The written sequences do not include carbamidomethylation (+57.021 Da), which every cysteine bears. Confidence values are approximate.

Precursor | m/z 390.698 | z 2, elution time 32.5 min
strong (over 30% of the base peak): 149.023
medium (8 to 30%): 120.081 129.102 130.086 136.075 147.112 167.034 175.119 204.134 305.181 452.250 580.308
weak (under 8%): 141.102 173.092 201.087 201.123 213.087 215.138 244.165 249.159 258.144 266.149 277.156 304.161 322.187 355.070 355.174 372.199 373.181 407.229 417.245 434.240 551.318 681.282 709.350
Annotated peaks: Imm-F (120.08), y3 (305.18), y1-H2O (129.10), y4 (452.25), y5 (580.31), y1 (147.11), y1-NH3 (130.09), a2 (173.09), b2 (201.09), y4-H2O (434.24), y6 (709.35)
Top hit: AEQFASK
Probability: 98%
Next best: none in contention
Modified residues: none; Formula: C34H53N9O12; Share of listed intensity explained: 33%; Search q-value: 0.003; Measured neutral mass: 779.381 Da; Order not shown by the fragments: A5-S6

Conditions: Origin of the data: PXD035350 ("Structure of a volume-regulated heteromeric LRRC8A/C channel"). Species in the dataset: Homo sapiens and Mus musculus. Peptides were generated by digestion with trypsin. The spectra were recorded on Orbitrap Exploris 480.